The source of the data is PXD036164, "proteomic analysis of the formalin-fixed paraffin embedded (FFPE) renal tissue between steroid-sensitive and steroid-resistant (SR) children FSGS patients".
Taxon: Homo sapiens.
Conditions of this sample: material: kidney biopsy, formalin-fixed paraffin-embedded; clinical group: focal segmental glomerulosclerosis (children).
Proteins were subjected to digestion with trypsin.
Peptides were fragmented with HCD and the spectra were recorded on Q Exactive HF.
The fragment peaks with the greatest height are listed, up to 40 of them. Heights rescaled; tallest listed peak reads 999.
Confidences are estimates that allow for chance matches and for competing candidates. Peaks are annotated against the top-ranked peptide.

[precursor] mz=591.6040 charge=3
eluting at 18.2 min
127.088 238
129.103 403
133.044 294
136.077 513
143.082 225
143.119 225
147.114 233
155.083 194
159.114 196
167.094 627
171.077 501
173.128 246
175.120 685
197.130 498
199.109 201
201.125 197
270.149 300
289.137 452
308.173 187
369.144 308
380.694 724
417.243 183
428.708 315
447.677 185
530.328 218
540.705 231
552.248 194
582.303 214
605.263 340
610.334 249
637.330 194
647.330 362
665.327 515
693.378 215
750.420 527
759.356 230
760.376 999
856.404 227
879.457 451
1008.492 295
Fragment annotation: y1 +R at 175.120 | y3 +LE at 417.243 | y4 +I at 530.328 | y6 +GY at 750.420 | y7 +E at 879.457 | y8 +E at 1008.492 | b2 +H[+57.0215]L at 308.173 | b4 +C[+57.0215]H at 605.263 | b6++ +C[+57.0215]E at 447.677 | b8++ +EG at 540.705 | a1 at 167.094 | imm C(cam) at 133.044 | imm Y at 136.077
Best hit: H[+57.0215]LC[+57.0215]HC[+57.0215]EEGYILER 55% / [+57.0215]-HLC[+57.0215]HC[+57.0215]EEGYILER 15%
The site of the modification is ambiguous.
Precursor neutral mass: 1771.790 Da